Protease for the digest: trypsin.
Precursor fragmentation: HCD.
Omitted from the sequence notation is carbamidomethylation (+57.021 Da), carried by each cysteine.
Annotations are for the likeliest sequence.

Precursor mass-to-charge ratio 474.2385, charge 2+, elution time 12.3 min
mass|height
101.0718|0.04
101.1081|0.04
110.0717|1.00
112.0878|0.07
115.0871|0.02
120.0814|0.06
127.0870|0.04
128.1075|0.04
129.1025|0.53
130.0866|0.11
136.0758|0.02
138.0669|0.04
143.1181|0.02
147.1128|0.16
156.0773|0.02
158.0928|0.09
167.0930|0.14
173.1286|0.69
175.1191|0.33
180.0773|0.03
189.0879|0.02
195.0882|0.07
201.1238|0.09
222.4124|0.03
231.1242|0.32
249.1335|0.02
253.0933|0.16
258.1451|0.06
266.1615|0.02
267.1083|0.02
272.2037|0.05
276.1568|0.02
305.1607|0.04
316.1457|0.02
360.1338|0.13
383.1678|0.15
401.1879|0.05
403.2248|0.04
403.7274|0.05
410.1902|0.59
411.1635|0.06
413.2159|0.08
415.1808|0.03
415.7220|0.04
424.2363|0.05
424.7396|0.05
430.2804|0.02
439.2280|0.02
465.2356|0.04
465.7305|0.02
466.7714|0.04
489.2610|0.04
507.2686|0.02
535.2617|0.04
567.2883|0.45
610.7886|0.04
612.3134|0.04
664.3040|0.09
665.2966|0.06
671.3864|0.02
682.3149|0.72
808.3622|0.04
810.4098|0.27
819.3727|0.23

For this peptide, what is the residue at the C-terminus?
Arginine [R].

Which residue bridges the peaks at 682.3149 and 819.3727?
The match is histidine (H): gap 137.0578, residue mass 137.0589.

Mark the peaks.
175.1191 = y1 +R | 567.2883 = y5 | 682.3149 = y6 +D | 819.3727 = y7 +H | 410.1902 = y7^2+ | 266.1615 = b2 +KH | 158.0928 = y1-17 | 305.1607 = y2-17 | 664.3040 = y6-18 | 401.1879 = y7-18^2+ | 249.1335 = b2-17 | 101.1081 = a1 | 465.2356 = parent-18^2+ | 189.0879 = int. ST | 253.0933 = int. HD | 110.0717 = imm. H | 112.0878 = imm. R-17 | 120.0814 = imm. F

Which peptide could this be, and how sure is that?
KHDGSTFR, probability 0.98

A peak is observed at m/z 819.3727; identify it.
Assignment for m/z 819.3727: y7, i.e. the last 7 residues (HDGSTFR), charge 1+.

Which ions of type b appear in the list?
b2.